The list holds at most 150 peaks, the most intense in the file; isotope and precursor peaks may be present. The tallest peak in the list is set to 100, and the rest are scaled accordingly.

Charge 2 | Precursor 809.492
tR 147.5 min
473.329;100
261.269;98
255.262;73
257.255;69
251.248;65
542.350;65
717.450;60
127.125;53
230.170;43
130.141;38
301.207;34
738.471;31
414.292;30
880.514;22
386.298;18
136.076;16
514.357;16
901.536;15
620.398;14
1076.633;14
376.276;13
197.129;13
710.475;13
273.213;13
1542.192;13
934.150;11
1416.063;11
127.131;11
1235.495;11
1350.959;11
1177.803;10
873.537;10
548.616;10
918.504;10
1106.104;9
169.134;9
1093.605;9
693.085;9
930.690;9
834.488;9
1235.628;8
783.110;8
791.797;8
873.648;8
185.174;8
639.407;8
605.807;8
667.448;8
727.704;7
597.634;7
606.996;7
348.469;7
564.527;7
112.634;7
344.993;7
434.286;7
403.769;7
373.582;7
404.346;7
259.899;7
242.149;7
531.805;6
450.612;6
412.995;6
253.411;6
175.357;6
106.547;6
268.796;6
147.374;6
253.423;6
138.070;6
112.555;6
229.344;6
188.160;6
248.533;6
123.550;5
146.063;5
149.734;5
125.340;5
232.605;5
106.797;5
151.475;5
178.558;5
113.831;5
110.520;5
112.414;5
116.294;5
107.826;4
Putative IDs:
1) (tmt)-ALQPVYPFPK(tmt) (confidence 99%)
Chemical formula: C74[13C]8H126N14[15N]2O17 | Bonds covered: 9 of 9 | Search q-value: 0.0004 | Species: Mytilus galloprovincialis | Precursor neutral mass: 1616.969 Da
Assignments:
* 127.125 = reporter ion
* 127.131 = reporter ion
* 130.141 = reporter ion
* 136.076 = immonium Y
* 230.170 = intact tag
* 273.213 = a1
* 301.207 = b1
* 376.276 = y1
* 386.298 = a2
* 414.292 = b2
* 473.329 = y2
* 514.357 = a3
* 542.350 = b3
* 620.398 = y3
* 639.407 = b4
* 710.475 = a5
* 717.450 = y4
* 738.471 = b5
* 873.537 = a6
* 880.514 = y5
* 901.536 = b6
* 1076.633 = y7

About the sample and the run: organism=Mytilus galloprovincialis. Sample conditions: run type: fraction series; material: gills; mixed conditions: control, solvent control (acetone) and TDCPP 10 µg/L at 7 and 28 days; extract: high pH reversed-phase peptide fraction; fraction: fraction 8. Proteins were proteolysed with trypsin. For these measurements the instrument was LTQ Orbitrap Elite.